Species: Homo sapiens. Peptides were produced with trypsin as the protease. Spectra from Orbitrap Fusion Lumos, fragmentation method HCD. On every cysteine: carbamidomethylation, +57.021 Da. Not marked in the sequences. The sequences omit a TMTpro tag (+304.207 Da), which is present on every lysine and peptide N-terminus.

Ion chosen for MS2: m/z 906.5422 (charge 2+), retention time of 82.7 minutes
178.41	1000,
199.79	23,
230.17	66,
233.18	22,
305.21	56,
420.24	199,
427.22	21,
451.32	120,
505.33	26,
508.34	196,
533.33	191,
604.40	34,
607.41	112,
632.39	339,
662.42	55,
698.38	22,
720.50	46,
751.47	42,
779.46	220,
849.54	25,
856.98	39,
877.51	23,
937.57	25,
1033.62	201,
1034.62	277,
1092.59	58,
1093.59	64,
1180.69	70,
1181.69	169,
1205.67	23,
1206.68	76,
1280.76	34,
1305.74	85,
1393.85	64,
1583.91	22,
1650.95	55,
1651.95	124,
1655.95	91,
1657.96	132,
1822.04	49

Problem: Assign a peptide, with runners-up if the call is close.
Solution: DLVFPSEIVGK, probability 99%

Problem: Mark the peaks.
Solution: 305.21 -> cleaved tag | 420.24 -> b_1 | 427.22 -> PSEI internal | 451.32 -> y_1 | 505.33 -> a_2 | 508.34 -> y_2 | 533.33 -> b_2 | 604.40 -> a_3 | 607.41 -> y_3 | 632.39 -> b_3 | 720.50 -> y_4 | 751.47 -> a_4 | 779.46 -> b_4 | 849.54 -> y_5 | 1033.62 -> y_7 | 1092.59 -> b_7 | 1093.59 -> b_7 iso1 | 1180.69 -> y_8 | 1205.67 -> b_8

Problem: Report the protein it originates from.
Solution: Small ribosomal subunit protein eS7 (RPS7, P62081), residues 132 to 142.

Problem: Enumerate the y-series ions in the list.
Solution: y1, y2, y3, y4, y5, y7 and y8.